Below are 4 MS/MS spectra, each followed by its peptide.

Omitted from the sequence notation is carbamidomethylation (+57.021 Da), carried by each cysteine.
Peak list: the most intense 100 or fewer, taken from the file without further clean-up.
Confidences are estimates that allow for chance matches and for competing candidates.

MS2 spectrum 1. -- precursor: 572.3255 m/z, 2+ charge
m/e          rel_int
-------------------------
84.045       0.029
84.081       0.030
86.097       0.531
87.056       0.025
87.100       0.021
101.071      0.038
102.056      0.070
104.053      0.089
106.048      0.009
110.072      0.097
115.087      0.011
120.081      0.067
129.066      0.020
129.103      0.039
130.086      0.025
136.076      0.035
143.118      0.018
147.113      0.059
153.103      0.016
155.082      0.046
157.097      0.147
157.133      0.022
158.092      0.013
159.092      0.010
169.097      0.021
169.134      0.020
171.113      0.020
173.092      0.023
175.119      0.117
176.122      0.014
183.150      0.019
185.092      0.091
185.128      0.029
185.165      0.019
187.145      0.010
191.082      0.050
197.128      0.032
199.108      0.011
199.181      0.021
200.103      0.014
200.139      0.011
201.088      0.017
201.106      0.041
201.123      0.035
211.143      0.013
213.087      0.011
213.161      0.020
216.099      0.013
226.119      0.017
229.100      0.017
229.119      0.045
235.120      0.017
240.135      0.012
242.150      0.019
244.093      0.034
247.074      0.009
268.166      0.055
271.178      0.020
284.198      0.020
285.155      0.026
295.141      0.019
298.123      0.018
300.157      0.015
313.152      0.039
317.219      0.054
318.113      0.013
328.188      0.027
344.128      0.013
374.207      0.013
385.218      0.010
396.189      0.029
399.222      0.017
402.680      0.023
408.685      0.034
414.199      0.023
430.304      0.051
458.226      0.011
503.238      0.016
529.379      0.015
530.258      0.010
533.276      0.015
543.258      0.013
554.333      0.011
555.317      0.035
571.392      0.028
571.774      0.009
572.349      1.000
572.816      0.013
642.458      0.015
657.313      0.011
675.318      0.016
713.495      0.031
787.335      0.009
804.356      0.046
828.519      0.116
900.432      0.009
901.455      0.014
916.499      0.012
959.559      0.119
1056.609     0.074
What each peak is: 84.081 is K-NH3 immonium | 86.097 is L/I immonium | 87.100 is L/I immonium 13C | 104.053 is M immonium | 129.103 is y1-H2O | 130.086 is y1-NH3 | 143.118 is internal-LG-CO | 147.113 is y1 | 157.097 is a2 | 157.133 is internal-AL-CO | 171.113 is internal-LG | 185.092 is b2 | 185.128 is internal-AL | 185.165 is internal-LV-CO | 201.106 is internal-PM-CO | 213.161 is internal-LV | 229.100 is internal-PM | 247.074 is internal-MD | 284.198 is internal-ALV | 298.123 is b3-H2O | 300.157 is internal-DAL | 317.219 is y3 | 318.113 is internal-MDA | 344.128 is internal-PMD | 399.222 is internal-DALV | 430.304 is y4 | 529.379 is y5 | 642.458 is y6 | 713.495 is y7 | 828.519 is y8 | 959.559 is y9 | 1056.609 is y10
Hits: {"SPMDALVLGLK": 0.99}

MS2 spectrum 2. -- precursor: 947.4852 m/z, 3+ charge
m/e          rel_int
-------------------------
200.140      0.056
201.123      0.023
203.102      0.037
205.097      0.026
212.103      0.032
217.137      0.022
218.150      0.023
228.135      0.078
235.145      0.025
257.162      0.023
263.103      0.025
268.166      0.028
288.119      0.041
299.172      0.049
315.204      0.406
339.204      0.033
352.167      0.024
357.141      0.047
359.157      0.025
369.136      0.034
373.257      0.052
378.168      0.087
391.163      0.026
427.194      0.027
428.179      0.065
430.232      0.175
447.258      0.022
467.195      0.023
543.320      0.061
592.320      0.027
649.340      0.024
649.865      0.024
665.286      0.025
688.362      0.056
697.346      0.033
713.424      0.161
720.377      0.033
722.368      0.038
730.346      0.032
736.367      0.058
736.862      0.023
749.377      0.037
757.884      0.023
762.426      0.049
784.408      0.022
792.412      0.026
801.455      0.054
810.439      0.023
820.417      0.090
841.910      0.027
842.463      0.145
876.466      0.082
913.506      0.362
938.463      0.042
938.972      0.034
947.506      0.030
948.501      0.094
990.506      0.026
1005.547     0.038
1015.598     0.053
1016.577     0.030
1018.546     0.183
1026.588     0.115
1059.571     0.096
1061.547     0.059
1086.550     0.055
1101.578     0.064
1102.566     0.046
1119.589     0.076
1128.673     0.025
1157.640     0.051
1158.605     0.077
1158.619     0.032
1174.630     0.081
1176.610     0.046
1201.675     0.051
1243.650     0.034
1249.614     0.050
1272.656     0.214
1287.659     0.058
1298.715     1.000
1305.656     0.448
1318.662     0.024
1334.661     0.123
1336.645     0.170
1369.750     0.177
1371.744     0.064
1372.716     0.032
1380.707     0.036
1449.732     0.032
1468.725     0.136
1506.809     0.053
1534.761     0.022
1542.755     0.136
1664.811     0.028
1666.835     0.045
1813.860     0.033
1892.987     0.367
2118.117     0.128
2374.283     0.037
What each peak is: 205.097 is b2 | 257.162 is y2-NH3 | 268.166 is internal-PVA | 339.204 is internal-PVAA | 352.167 is b3 | 369.136 is internal-CHA | 373.257 is y3 | 391.163 is internal-FDAG | 467.195 is b4 | 592.320 is y10-H2O(2+) | 649.865 is y11(2+) | 688.362 is y6 | 736.367 is b14(2+) | 736.862 is b14(2+) 13C | 801.455 is y7 | 820.417 is b16(2+) | 990.506 is b10 | 1015.598 is y9 | 1059.571 is y19(2+) | 1061.547 is b11 | 1174.630 is b12 | 1201.675 is y10 | 1298.715 is y11 | 1334.661 is b13 | 1369.750 is y12 | 1506.809 is y13 | 1542.755 is b15 | 1666.835 is y14 | 2118.117 is y19 | 2374.283 is y22
Hits: {"GFFDAGKPVAAICHAPWTLIEADVVR": 0.99}
Apparently also in the isolation window: NLAVGHGLNAATGEYVDMIAEGIIDPAK, 3+, precursor 947.15. Ions: 218.150 is y2 | 228.135 is b2 | 299.172 is b3 | 315.204 is y3 | 430.232 is y4 | 649.340 is b7 | 713.424 is y7 | 762.426 is b8 | 842.463 is y8 | 913.506 is y9 | 947.506 is b10 | 1018.546 is b11 | 1026.588 is y10 | 1119.589 is b12 | 1176.610 is b13 | 1272.656 is y12 | 1305.656 is b14 | 1468.725 is b15 | 1813.860 is b18

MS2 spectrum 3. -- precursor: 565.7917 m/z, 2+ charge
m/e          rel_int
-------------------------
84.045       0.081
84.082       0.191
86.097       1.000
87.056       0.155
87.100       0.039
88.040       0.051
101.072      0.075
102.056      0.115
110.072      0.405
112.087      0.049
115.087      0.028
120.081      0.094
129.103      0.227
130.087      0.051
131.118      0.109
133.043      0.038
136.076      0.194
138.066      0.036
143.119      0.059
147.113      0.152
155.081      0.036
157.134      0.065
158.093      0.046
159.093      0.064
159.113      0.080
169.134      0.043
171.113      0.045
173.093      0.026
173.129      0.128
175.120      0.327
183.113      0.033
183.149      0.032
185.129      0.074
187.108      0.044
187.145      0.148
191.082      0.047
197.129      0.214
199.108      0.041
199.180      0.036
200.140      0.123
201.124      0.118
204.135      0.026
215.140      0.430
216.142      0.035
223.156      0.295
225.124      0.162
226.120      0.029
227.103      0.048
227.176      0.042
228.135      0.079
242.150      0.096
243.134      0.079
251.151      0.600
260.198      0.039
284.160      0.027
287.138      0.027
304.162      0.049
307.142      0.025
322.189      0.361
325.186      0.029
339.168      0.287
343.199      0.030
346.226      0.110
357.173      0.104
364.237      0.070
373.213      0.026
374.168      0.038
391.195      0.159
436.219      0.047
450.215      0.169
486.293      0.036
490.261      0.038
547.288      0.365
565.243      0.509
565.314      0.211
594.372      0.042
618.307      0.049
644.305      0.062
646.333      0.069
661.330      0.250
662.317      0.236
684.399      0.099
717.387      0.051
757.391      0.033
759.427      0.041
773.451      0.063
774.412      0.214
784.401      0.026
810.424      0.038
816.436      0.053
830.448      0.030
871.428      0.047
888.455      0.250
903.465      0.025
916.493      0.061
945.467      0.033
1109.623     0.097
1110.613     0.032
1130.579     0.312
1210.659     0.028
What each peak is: 84.045 is E-H2O immonium | 86.097 is L/I immonium | 87.056 is N immonium | 87.100 is L/I immonium 13C | 102.056 is a1 | 112.087 is R-NH3 immonium | 158.093 is y1-NH3 | 175.120 is y1 | 215.140 is a2 | 216.142 is a2 13C | 225.124 is b2-H2O | 243.134 is b2 | 287.138 is y2-NH3 | 304.162 is y2 | 339.168 is b3-H2O | 357.173 is b3 | 374.168 is y3-NH3 | 391.195 is y3 | 436.219 is y8-NH3(2+) | 490.261 is y4 | 547.288 is y5 | 644.305 is y6-NH3 | 661.330 is y6 | 757.391 is y7-NH3 | 774.412 is y7 | 871.428 is y8-NH3 | 888.455 is y8 | 1130.579 is precursor
Hits: {"ELNLNGVSER": 0.99}

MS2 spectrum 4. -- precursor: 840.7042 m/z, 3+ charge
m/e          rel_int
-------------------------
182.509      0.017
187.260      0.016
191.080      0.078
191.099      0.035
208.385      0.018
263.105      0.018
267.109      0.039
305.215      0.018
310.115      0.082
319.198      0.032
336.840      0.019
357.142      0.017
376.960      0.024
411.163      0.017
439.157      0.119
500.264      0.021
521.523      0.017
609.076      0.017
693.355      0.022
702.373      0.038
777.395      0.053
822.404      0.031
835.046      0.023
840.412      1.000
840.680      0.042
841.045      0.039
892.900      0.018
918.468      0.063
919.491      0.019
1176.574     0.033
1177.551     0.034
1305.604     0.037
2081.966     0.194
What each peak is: 267.109 is internal-HE | 310.115 is b3 | 411.163 is a4 | 439.157 is b4 | 918.468 is y9 | 1176.574 is y12 | 1305.604 is y13 | 2081.966 is y21
Hits: {"DGHEPEAASSPHEGSNPTATTGTNR": 0.90}

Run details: Material from Streptomyces rimosus subsp. rimosus was analysed. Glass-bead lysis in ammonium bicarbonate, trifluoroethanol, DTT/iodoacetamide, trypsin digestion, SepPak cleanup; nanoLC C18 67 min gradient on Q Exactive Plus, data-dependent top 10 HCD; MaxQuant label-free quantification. The peptides result from digestion with trypsin. The software merged each recognised isotope cluster into one peak at charge 1.